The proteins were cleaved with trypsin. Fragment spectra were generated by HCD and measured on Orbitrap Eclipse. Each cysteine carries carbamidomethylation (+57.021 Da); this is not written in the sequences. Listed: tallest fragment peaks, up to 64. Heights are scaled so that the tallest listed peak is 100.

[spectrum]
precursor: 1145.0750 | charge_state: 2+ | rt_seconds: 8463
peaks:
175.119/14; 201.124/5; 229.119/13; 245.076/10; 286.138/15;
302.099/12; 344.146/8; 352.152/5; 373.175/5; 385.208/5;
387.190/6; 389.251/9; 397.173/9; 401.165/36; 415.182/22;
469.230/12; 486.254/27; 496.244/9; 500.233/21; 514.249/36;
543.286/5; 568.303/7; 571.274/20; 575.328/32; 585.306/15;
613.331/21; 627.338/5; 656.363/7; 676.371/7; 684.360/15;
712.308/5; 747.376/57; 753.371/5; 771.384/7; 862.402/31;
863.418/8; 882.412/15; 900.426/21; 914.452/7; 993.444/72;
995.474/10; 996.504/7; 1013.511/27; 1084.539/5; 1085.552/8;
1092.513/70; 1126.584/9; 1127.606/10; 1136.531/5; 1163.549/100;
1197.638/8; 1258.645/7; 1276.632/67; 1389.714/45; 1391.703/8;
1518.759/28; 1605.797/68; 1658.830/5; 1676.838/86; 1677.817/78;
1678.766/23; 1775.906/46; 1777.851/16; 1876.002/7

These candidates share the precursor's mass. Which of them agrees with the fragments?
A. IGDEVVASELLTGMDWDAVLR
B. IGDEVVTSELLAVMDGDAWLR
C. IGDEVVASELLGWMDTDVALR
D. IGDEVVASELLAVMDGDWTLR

Answer: D
Totals of matched b and y ions: 17 for A, 7 for B, 17 for C and 22 for D.

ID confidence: 99%
Fragment assignments: {"175.119": "y1", "201.124": "EV-CO internal", "229.119": "EV internal", "245.076": "DE internal", "286.138": "b3", "302.099": "GDE internal", "344.146": "DEV internal", "389.251": "y3", "397.173": "b4-H2O", "401.165": "GDEV internal", "415.182": "b4", "486.254": "a5", "496.244": "b5-H2O", "514.249": "b5", "575.328": "y4", "656.363": "a7", "684.360": "b7", "747.376": "y6", "753.371": "b8-H2O", "771.384": "b8", "862.402": "y7", "882.412": "b9-H2O", "900.426": "b9", "993.444": "y8", "1013.511": "b10", "1092.513": "y9", "1163.549": "y10", "1197.638": "b12", "1276.632": "y11", "1389.714": "y12", "1518.759": "y13", "1605.797": "y14", "1658.830": "y15-H2O", "1676.838": "y15", "1775.906": "y16"}